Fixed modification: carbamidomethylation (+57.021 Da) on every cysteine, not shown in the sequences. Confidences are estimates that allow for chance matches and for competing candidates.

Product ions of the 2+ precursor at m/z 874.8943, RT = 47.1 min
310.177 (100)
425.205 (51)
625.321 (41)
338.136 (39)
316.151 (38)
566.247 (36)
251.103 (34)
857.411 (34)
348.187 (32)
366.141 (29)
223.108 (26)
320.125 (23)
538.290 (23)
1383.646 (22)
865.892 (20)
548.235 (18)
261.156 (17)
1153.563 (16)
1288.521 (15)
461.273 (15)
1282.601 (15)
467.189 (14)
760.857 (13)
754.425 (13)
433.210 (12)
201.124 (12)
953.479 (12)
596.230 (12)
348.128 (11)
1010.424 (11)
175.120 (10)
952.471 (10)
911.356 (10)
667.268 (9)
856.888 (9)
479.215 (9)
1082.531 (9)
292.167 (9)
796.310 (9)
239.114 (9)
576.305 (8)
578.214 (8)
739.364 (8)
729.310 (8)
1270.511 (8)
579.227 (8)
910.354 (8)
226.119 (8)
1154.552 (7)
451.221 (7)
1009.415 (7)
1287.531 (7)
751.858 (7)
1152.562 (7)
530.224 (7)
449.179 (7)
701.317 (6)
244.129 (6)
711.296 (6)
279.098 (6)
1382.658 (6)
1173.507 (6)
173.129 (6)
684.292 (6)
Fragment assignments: 244.129 (y2-NH3); 261.156 (y2); 348.187 (y3); 461.273 (y4); 576.305 (y5); 579.227 (b5-H2O); 701.317 (b13 2+); 739.364 (y6); 751.858 (y14-NH3 2+); 865.892 (precursor-H2O 2+); 911.356 (b9); 952.471 (y9); 1010.424 (b10); 1152.562 (y11); 1173.507 (b11); 1270.511 (b12-H2O); 1288.521 (b12); 1382.658 (y13)
Peptide call: [+43.0058]-GEHTEAEGGVYDISNK
Conf.: 40%

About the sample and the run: Sample from Bombyx mori. Recorded for this sample: material: whole animal; time: pupa, day 3 post-pupation; stage: pupa. Cleavage enzyme: trypsin. The instrument in this experiment was Orbitrap Exploris 480; ions were fragmented by HCD.